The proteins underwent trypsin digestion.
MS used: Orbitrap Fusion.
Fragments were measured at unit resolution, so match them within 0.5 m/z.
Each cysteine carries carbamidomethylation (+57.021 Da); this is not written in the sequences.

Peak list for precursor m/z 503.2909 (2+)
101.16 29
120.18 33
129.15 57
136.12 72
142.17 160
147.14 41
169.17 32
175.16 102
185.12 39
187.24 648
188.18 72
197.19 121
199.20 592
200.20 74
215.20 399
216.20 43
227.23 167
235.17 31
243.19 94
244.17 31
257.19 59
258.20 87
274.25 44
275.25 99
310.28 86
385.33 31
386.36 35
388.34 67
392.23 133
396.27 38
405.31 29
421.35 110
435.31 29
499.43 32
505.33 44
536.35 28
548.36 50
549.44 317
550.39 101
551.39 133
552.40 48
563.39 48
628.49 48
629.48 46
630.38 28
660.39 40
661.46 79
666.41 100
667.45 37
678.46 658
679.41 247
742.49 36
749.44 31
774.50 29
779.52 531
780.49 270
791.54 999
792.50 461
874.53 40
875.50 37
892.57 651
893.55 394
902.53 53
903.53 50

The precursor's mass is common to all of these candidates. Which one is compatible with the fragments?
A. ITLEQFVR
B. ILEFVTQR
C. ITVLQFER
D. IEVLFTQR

Answer: A
The b and y ion matches total 10 for A, 4 for B, 5 for C and 4 for D.

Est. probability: 99%
Fragment annotation:
  175.16 y1
  274.25 y2
  421.35 y3
  549.44 y4
  275.25 y4²⁺
  678.46 y5
  791.54 y6
  396.27 y6²⁺
  892.57 y7
  215.20 b2
  257.19 y2-NH3
  660.39 y5-H2O
  661.46 y5-NH3
  774.50 y6-NH3
  874.53 y7-H2O
  197.19 b2-H2O
  310.28 b3-H2O
  187.24 a2
  120.18 immonium F
  550.39 y4 M+1
  679.41 y5 M+1
  792.50 y6 M+1
  893.55 y7 M+1